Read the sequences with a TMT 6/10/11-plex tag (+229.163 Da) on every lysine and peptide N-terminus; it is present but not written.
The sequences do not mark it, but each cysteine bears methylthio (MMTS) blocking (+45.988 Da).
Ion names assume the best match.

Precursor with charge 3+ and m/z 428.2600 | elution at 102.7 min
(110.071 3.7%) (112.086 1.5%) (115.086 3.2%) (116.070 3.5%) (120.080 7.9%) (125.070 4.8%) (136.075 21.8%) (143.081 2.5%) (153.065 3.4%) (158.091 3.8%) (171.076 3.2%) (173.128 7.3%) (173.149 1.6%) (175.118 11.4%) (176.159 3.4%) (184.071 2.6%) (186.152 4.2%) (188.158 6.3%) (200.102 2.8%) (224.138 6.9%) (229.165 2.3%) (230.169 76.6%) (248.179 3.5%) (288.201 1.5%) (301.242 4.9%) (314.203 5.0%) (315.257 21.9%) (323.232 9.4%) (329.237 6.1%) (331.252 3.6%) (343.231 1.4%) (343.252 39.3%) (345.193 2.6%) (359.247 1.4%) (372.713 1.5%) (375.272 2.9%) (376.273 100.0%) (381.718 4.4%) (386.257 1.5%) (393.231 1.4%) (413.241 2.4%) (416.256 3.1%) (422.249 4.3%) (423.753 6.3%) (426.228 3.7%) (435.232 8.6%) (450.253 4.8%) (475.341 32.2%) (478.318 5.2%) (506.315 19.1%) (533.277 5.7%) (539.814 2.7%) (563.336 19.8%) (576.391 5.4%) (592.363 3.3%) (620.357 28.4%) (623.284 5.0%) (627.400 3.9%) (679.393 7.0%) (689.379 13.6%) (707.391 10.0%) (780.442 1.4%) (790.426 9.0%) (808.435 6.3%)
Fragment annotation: {"136.075": "Imm-Y", "230.169": "cleaved tag", "315.257": "a1+", "343.252": "b1+", "359.247": "y1-NH3+", "376.273": "y1+", "475.341": "y2+", "478.318": "a2+", "506.315": "b2+", "563.336": "b3+", "576.391": "y3+", "592.363": "a4+", "620.357": "b4+", "679.393": "a5+", "689.379": "b5-H2O+", "707.391": "b5+", "780.442": "a6+", "790.426": "b6-H2O+", "808.435": "b6+"}
Putative IDs:
* LYGGSTVK, secure
Calculated monoisotopic mass: 1281.7698 Da | Share of listed intensity explained: 69% | Backbone bonds with an ion: 7 of 7 | Taxon: Rattus norvegicus | Observed mass: 1281.758 Da

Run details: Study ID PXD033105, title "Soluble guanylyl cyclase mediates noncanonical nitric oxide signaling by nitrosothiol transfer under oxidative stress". Organisms in this study: Mus musculus and Rattus norvegicus. The peptides result from digestion with trypsin. Acquisition was done on Q Exactive HF.